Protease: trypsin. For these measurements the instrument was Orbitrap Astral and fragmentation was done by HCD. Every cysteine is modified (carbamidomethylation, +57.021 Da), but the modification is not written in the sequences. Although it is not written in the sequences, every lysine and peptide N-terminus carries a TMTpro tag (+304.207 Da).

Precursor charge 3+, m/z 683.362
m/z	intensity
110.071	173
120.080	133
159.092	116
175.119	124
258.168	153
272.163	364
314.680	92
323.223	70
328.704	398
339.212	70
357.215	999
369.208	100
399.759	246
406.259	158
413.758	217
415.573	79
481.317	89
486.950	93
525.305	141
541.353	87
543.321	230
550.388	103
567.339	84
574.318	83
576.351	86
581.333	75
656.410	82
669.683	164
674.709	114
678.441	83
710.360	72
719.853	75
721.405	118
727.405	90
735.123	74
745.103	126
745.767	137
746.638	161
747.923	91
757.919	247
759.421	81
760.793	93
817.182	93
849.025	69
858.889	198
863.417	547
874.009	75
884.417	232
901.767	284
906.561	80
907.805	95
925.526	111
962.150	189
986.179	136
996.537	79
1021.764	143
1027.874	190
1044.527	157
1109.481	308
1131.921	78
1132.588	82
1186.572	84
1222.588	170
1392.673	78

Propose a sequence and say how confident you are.
THLGLIMDGWNSMIR - very strong, 99%

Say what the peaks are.
175.12  y1+
863.42  y7+
1109.48  y9+
1222.59  y10+
1392.67  y12+
406.26  b1+
543.32  b2+
272.16  b2++
656.41  b3+
328.70  b3++
357.22  b4++
413.76  b5++
525.31  b2-H2O+
110.07  imm H
159.09  imm W

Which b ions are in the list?
b1, b2, b3, b4 and b5.